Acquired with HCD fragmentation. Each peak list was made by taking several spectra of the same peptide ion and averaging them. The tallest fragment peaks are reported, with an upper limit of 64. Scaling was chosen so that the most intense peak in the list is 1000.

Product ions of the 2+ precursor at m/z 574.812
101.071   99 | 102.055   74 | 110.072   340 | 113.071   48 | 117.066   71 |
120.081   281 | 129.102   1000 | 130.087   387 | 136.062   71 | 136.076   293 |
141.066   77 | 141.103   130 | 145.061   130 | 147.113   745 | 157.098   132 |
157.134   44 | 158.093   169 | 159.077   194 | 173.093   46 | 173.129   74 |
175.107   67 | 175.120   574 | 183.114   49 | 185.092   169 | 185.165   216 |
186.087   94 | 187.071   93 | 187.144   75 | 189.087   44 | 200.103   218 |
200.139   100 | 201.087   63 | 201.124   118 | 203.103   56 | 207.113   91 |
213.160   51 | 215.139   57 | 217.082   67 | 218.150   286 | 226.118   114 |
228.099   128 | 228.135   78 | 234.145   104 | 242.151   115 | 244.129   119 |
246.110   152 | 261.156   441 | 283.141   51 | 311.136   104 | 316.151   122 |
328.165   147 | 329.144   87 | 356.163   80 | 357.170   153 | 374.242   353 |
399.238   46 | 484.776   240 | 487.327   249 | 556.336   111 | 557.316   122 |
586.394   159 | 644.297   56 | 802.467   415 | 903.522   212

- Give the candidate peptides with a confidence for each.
  SGTTSEVLLNK [0.99]

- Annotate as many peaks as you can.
  102.055 -> imm E; 117.066 -> a2; 129.102 -> y1-18; 130.087 -> y1-17; 145.061 -> b2; 147.113 -> y1; 228.099 -> b3-18; 244.129 -> y2-17; 246.110 -> b3; 261.156 -> y2; 316.151 -> int SEV; 329.144 -> b4-18; 374.242 -> y3; 487.327 -> y4; 586.394 -> y5; 644.297 -> b7-18; 802.467 -> y7; 903.522 -> y8

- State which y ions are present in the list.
  y1, y2, y3, y4, y5, y7 and y8.

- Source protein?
  Glutamate/aspartate import solute-binding protein (gltI, P37902), residues 160 to 170.